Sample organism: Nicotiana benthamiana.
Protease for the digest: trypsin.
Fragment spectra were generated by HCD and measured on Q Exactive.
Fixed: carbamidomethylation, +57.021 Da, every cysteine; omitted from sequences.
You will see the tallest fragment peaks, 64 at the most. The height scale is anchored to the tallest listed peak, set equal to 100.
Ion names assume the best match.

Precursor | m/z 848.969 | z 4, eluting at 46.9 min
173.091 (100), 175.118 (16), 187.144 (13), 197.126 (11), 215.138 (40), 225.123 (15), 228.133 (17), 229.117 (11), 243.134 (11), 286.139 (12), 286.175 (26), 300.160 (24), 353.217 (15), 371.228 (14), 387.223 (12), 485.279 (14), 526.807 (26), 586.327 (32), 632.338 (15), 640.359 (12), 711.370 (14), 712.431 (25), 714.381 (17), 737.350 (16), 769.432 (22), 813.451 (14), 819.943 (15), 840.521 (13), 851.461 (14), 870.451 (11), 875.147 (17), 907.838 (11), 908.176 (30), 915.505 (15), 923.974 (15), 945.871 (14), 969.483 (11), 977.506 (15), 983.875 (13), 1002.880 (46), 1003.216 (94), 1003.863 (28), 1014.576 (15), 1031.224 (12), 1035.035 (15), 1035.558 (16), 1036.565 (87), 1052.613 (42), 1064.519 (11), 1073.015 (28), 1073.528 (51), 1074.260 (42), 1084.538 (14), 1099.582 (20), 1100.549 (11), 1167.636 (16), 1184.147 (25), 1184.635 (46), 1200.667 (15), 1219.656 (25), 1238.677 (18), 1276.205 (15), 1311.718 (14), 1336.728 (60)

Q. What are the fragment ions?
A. 175.118 y1 +R | 712.431 y6 | 840.521 y7 +K | 1052.613 y9 +PD | 526.807 y9 2+ | 1167.636 y10 +D | 1238.677 y11 +A | 819.943 y15 2+ | 870.451 y16 2+ +T | 1035.035 y19 2+ +DTI | 1184.147 y22 2+ +GLK | 813.451 y23 3+ +A | 1276.205 y24 2+ +L | 1311.718 y25 2+ +A | 907.838 y26 3+ +V | 983.875 y28 3+ +DI | 1002.880 y29 3+ +G | 1036.565 y30 3+ +T | 1074.260 y31 3+ +L | 173.091 b2 +TA | 286.175 b3 +L | 387.223 b4 +T | 1219.656 b25 2+ | 187.144 int(LT-CO) | 197.126 int(PV) | 215.138 int(LT) | 225.123 int(LE-H2O) | 229.117 int(DI) | 243.134 int(LE) | 286.139 int(GDI) | 908.176 y26 3+ M+1 | 1003.216 y29 3+ M+1

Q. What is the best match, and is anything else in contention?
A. TALTGDIVALAGLKDTITGETLADPDKPVVLER
Probability correct: 99%